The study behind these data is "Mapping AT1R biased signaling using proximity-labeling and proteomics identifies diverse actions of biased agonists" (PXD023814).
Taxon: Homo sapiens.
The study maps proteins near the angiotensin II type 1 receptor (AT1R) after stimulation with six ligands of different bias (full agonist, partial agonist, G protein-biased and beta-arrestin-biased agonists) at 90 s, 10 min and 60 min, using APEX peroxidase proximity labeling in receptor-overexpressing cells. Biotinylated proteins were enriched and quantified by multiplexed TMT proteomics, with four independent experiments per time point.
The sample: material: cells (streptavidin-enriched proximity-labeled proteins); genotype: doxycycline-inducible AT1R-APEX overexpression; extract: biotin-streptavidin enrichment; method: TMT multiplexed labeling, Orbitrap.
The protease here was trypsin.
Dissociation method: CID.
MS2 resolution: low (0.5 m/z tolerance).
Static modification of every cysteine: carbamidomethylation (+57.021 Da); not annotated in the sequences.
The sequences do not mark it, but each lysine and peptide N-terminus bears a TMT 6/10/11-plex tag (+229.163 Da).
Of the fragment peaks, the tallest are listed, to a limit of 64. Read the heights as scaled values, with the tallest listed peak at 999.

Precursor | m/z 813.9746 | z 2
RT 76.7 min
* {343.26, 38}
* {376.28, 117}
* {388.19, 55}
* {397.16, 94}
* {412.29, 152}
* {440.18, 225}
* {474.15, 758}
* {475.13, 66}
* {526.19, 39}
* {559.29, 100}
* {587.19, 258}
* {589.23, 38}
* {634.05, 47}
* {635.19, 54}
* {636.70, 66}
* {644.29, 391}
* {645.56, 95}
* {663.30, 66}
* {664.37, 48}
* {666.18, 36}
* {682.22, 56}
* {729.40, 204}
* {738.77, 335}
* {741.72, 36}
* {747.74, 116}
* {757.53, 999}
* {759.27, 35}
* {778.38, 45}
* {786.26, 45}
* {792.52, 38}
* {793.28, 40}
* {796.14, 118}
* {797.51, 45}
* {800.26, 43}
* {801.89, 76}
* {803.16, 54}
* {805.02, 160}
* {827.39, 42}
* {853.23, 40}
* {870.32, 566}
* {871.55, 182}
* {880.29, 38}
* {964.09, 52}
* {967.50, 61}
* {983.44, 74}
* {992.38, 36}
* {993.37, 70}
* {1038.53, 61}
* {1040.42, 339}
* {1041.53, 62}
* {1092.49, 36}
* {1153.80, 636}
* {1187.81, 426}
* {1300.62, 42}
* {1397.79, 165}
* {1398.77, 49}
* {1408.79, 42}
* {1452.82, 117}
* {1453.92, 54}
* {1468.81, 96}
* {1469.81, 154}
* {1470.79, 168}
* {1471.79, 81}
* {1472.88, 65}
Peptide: PIFGIPLADAVER (99%)
Modified residues: only the fixed ones | Formula: C73[13C]4H124N17[15N]O20 | Calculated monoisotopic mass: 1625.9344 Da | Precursor mass error: +0.2 ppm | Backbone bonds with an ion: 9 of 12 | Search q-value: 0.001 | Protein: RalA-binding protein 1 (RALBP1, Q15311) | Location: 188-200 | Organism: Homo sapiens | Observed mass: 1625.935 Da | Stretches of unproven order: P6-L7, A10-E12
Peak assignments: 412.29 a(2), 440.18 b(2), 474.15 y(4), 475.13 y(4) M+1, 559.29 a(3), 587.19 b(3), 589.23 y(5), 644.29 b(4), 729.40 a(5), 757.53 b(5), 805.02 precursor-18^2, 870.32 y(8), 967.50 b(7), 983.44 y(9), 1038.53 b(8), 1040.42 y(10), 1041.53 y(10) M+1, 1153.80 b(9), 1187.81 y(11), 1300.62 y(12), 1452.82 b(12), 1453.92 b(12) M+1